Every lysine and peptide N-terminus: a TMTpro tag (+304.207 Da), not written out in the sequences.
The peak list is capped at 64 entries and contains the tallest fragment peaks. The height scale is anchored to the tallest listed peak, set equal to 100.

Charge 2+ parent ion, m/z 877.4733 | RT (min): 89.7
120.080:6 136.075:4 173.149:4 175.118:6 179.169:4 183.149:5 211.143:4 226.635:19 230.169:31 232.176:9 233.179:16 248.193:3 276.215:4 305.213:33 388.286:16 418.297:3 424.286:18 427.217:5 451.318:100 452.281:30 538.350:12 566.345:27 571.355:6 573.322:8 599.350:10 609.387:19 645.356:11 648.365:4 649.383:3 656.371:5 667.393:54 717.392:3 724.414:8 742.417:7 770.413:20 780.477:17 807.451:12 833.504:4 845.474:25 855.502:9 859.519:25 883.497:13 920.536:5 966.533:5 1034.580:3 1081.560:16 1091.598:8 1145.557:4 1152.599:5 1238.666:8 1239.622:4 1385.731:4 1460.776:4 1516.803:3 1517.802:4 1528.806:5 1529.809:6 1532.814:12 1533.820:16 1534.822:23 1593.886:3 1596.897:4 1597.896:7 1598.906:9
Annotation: y1 (451.318); cleaved tag (305.213); b1 (452.281); precursor-64^2 (845.474); b4 (770.413); y3 (609.387); a1 (424.286); b7-64 (1081.560); b5 (883.497); y5-64 (807.451); y2 (538.350); b2 (599.350); a5 (855.502); y9-64 (1238.666); y4 (724.414); y8-64 (1091.598); a4 (742.417); a2 (571.355); imm. F (120.080); b3 (656.371); y6-64 (920.536); b8-64 (1152.599); b6-64 (966.533); b7 (1145.557); b9-64 (1239.622); y7-64 (1034.580)
Match: FFGNLM[Oxidation]DASK
ID confidence: 0.99
PTMs: oxidation on M6 | Elemental formula: C67[13C]14H126N14[15N]4O22S | Calculated mass: 1752.9366 Da | Bonds covered: 9 of 9 | Protein: Phosphoglucomutase-1 (Pgm1, Q9D0F9) | Species: Mus musculus | Observed mass: 1752.932 Da | Order not fixed by the main ion series: none

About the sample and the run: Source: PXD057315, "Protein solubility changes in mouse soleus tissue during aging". Origin (species): Mus musculus. Sample conditions: run type: fraction series; material: soleus muscle; fraction: 30. Enzymatic digestion was performed using trypsin. MS/MS on Orbitrap Exploris 480, fragmentation by HCD.